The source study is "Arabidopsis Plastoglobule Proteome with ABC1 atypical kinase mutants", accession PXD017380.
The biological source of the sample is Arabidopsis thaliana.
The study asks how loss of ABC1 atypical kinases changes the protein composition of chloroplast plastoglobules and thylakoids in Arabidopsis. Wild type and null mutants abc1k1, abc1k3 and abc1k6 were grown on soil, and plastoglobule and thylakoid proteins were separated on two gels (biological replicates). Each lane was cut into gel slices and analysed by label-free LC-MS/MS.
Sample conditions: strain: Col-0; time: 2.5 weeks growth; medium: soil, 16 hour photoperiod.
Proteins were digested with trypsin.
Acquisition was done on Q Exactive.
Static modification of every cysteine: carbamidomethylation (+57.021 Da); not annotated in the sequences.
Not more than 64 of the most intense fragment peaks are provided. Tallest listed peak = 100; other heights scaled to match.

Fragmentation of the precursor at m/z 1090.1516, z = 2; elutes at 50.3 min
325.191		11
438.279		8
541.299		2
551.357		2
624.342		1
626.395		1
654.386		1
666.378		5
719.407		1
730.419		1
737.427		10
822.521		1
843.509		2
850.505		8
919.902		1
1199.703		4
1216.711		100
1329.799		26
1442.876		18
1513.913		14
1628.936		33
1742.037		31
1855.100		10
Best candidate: PVQILDALLPLYLNSQILR [99%]
Mass error: +5.1 ppm; Bond coverage: 9 of 18; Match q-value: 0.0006; Neutral mass: 2178.289 Da; Cleavage: one end was not made by the enzyme; Stretches of unproven order: P1-Q3, P10-Y12, N14-R19
Explained peaks:
730.419 → y6
843.509 → y7
1216.711 → y10
1329.799 → y11
1442.876 → y12
1513.913 → y13
1628.936 → y14
1742.037 → y15
1855.100 → y16
325.191 → b3
438.279 → b4
551.357 → b5
666.378 → b6
737.427 → b7
850.505 → b8
719.407 → b7-H2O